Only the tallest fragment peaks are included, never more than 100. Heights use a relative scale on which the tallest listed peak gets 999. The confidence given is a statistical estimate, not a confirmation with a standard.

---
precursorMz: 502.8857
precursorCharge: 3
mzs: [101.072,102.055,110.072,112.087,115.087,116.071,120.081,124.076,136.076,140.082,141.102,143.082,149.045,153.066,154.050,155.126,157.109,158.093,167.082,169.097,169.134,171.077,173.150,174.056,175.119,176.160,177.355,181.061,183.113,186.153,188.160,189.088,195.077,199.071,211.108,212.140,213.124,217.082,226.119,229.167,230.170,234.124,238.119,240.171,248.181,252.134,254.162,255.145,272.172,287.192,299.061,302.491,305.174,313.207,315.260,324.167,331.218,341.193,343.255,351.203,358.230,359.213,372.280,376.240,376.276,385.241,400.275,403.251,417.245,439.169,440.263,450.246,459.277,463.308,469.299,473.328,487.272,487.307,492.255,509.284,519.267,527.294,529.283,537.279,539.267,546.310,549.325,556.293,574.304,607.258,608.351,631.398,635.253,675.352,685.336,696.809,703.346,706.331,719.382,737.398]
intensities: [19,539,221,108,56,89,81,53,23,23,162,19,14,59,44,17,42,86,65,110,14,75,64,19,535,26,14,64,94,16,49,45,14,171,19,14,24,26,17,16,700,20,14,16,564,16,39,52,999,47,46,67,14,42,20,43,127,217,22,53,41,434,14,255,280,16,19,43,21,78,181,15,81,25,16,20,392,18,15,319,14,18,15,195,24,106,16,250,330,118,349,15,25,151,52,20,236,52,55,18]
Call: (tmt)-EQSEVS(ph)VS(ph)PR, probability 99%
Modifications: a TMT 6/10/11-plex tag on the N-terminus, phosphorylation on S6 and phosphorylation on S8
Formula: C53[13C]4H98N15[15N]O27P2
Calculated mass: 1505.6367 Da
Precursor error: -1.0 ppm
Protein: Arginine/serine-rich coiled-coil protein 2 (RSRC2, Q7L4I2)
Organism: Homo sapiens
Order taken from the database: V5-V7
Identified fragments:
mz,ion
101.072,Q immonium
102.055,E immonium
112.087,R-17 immonium
157.109,y1-18
158.093,y1-17
175.119,y1
189.088,SE-28 internal
199.071,SE-18 internal
217.082,SE internal
230.170,intact tag
254.162,y2-18
255.145,y2-17
272.172,y2
331.218,a1
341.193,y3-98
359.213,b1
439.169,y3
440.263,y4-98
459.277,a2
487.272,b2
546.310,a3
556.293,b3-18
574.304,b3
607.258,y5-98
675.352,a4
685.336,b4-18
703.346,b4
706.331,y6-98

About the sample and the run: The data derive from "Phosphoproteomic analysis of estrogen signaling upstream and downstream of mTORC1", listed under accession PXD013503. The sample is from Homo sapiens. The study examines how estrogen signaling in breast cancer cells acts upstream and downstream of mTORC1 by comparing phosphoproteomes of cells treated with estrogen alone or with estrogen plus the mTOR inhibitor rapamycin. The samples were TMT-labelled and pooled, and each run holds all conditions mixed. Conditions of this sample: strain: MCF-7; material: cells; mixed conditions: estrogen; estrogen plus rapamycin. Spectrometer: Q Exactive.